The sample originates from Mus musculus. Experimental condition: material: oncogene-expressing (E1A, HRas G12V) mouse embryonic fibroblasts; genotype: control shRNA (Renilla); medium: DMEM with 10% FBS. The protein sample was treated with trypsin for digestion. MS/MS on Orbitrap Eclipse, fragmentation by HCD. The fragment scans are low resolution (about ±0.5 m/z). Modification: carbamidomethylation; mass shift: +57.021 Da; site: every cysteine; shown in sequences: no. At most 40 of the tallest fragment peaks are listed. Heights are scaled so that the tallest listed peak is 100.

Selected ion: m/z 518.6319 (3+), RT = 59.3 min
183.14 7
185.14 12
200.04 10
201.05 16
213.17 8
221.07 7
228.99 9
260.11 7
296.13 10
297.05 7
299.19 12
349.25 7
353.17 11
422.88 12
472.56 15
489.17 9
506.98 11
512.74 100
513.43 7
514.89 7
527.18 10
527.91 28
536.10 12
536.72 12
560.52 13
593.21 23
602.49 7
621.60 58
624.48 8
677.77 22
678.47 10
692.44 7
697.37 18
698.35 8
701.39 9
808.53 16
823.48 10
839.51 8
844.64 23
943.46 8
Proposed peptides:
- QALGLQVFHAGTALK, 0.99
Modifications: none
Explained intensity: 65%
Backbone bonds with an ion: 9 of 14
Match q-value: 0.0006
Taxon: Mus musculus
Precursor neutral mass: 1552.874 Da
Fragment ions: 183.14 -> b(2)-NH3; 200.04 -> b(2); 260.11 -> y(2); 296.13 -> b(3)-NH3; 349.25 -> y(7)++; 353.17 -> b(4)-NH3; 422.88 -> y(8)++; 472.56 -> y(9)++; 489.17 -> y(5) or b(9)-H2O++; 512.74 -> precursor-H2O+++; 536.72 -> y(10)++; 560.52 -> y(6); 593.21 -> y(11)++; 621.60 -> y(12)++; 677.77 -> y(13)++; 692.44 -> b(7)-H2O; 697.37 -> y(7); 698.35 -> y(7) 13C; 839.51 -> b(8)-H2O; 844.64 -> y(8); 943.46 -> y(9)